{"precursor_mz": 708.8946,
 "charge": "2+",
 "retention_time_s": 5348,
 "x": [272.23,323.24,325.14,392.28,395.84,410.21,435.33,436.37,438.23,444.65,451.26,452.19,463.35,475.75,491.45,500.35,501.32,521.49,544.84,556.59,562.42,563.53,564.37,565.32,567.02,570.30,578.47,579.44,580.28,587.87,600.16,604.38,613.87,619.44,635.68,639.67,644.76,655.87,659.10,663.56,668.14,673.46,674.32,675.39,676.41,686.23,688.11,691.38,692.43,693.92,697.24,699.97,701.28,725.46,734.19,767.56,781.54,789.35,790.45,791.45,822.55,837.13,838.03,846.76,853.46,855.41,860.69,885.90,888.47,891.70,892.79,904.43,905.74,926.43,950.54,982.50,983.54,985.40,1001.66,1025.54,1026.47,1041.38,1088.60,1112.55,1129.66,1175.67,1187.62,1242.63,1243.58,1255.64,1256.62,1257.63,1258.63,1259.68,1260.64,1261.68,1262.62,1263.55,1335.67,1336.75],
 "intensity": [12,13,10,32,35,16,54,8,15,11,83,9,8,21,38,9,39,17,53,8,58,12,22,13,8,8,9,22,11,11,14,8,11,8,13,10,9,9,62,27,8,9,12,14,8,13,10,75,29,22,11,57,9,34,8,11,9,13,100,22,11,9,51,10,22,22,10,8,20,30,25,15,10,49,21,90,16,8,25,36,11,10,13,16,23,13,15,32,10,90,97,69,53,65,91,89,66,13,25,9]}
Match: [+304.2071]-SVAYQEFLR 99%
PTMs: a TMTpro tag on the N-terminus | Chemical formula: C59[13C]7H102N14[15N]2O18 | Theoretical neutral mass: 1415.7734 Da | Explained intensity: 27% | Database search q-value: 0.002 | Order not shown by the fragments: none
What each peak is:
  392.28 b1
  435.33 y3
  436.37 y3 13C
  463.35 a2
  491.45 b2
  562.42 b3
  563.53 b3 13C
  564.37 y4
  675.39 y5-NH3
  676.41 y5-NH3 13C
  692.43 y5
  699.97 parent-H2O²⁺
  725.46 b4
  853.46 b5
  855.41 y6
  926.43 y7
  982.50 b6
  983.54 b6 13C
  1025.54 y8
  1026.47 y8 13C
  1112.55 b7-NH3
  1129.66 b7
  1242.63 b8
  1243.58 b8 13C

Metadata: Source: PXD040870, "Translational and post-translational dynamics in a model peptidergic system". Taxon: Rattus norvegicus. Proteome and phosphoproteome of rat supraoptic nucleus (neuronal cell bodies) and neurointermediate lobe (axonal terminals) were compared between control rats and rats water-deprived for 48 hours. Samples were TMTpro 16-plex labelled, pooled and fractionated by high pH reversed-phase chromatography before LC-MS/MS. The sample: strain: Sprague Dawley; material: supraoptic nucleus (neuronal cell bodies); group: treatments mixed within TMT plex: control and 48 h water deprivation; fraction: 13. The digestion used trypsin. Instrument: Orbitrap Fusion Lumos; fragmentation: CID. Expect fragment mass errors of up to 0.5 m/z.